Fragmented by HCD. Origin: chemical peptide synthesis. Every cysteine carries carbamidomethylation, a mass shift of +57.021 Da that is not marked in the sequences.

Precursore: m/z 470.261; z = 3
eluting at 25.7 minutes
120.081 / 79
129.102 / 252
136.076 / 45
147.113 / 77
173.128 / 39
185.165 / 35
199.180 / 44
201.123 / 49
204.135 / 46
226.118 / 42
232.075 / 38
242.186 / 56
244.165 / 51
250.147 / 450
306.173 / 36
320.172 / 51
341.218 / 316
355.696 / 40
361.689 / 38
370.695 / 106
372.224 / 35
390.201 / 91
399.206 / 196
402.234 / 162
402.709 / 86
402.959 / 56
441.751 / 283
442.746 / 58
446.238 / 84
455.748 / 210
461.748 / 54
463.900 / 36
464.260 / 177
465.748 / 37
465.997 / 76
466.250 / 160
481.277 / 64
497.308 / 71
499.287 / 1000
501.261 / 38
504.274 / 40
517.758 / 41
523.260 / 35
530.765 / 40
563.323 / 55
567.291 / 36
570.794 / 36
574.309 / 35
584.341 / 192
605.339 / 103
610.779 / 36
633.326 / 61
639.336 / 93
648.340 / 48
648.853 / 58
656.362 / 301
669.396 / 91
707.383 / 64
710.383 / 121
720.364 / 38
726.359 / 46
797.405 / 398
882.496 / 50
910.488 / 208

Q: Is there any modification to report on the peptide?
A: No modifications to list.

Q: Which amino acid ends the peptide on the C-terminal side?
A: K (lysine).

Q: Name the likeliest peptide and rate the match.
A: PWRAGATGLPPTGK
Chance of being right: 0.99

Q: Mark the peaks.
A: 147.113 -> y_1, 204.135 -> y_2, 402.234 -> y_4, 499.287 -> y_5, 250.147 -> y_5^2+, 669.396 -> y_7, 563.323 -> y_12^2+, 656.362 -> y_13^2+, 639.336 -> b_6, 320.172 -> b_6^2+, 370.695 -> b_7^2+, 797.405 -> b_8, 399.206 -> b_8^2+, 910.488 -> b_9, 455.748 -> b_9^2+, 504.274 -> b_10^2+, 129.102 -> y_1-H2O, 481.277 -> y_5-H2O, 361.689 -> b_7-H2O^2+, 390.201 -> b_8-H2O^2+, 882.496 -> a_9, 464.260 -> precursor-H2O^3+

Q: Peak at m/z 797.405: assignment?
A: m/z 797.405 is labelled b_8, which refers to the first 8 residues (PWRAGATG), charge 1+.

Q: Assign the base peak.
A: m/z 499.287 is due to y_5, that is, the last 5 residues (PPTGK), charge 1+.

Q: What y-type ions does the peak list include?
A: y1, y2, y4, y5, y7, y12 and y13.

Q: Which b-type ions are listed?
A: b6, b7, b8, b9 and b10.